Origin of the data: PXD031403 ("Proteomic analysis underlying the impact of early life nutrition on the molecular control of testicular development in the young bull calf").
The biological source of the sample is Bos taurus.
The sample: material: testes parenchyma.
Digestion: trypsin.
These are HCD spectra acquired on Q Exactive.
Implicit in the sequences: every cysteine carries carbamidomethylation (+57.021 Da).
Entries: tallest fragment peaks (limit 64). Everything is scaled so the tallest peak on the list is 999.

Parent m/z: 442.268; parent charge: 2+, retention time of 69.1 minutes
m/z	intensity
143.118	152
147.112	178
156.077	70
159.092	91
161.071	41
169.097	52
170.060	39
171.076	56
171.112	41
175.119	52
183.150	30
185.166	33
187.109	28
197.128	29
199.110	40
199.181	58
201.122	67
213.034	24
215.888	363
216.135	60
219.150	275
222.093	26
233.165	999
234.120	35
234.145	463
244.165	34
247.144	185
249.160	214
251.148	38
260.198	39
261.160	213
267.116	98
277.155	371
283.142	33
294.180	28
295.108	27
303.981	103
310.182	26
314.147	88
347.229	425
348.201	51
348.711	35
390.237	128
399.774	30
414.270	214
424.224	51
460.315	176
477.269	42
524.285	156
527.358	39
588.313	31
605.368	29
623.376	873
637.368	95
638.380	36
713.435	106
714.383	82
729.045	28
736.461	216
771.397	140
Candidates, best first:
1. FLYIISK 99%
Modified residues: none
Bonds covered: 6 of 6
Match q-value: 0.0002
Species: Bos taurus
Precursor neutral mass: 882.521 Da
Peak labels: 147.11 (y1), 201.12 (int IS), 216.14 (y2-H2O), 233.17 (a2), 234.15 (y2), 249.16 (int LY-CO), 261.16 (b2), 277.16 (int LY), 347.23 (y3), 390.24 (int LYI), 424.22 (b3), 460.32 (y4), 477.27 (int YIIS), 605.37 (y5-H2O), 623.38 (y5), 736.46 (y6)